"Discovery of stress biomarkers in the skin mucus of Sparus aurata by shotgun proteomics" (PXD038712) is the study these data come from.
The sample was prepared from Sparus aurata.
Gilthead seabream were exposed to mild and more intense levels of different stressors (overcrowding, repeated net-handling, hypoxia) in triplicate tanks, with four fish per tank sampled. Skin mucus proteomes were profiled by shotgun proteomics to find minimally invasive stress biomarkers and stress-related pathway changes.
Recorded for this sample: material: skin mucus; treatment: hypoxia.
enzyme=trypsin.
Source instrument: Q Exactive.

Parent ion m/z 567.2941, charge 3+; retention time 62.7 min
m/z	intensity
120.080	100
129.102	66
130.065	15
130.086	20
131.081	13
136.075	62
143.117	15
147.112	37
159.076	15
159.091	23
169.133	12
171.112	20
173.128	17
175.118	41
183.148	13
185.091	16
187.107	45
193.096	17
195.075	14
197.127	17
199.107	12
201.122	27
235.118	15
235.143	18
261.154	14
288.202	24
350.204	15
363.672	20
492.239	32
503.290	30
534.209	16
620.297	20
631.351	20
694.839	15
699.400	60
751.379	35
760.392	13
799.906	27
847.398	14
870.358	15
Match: TPLERDDLEQSLQR [very strong]
Modifications: none; Molecular formula: C70H118N22O27; Precursor mass error: +4.0 ppm; Matched intensity: 21%; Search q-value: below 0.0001
Peak assignments:
  175.118 y1
  503.290 y4
  631.351 y5
  760.392 y6
  694.839 y11^2+
  751.379 y12^2+
  799.906 y13^2+
  199.107 b2
  171.112 a2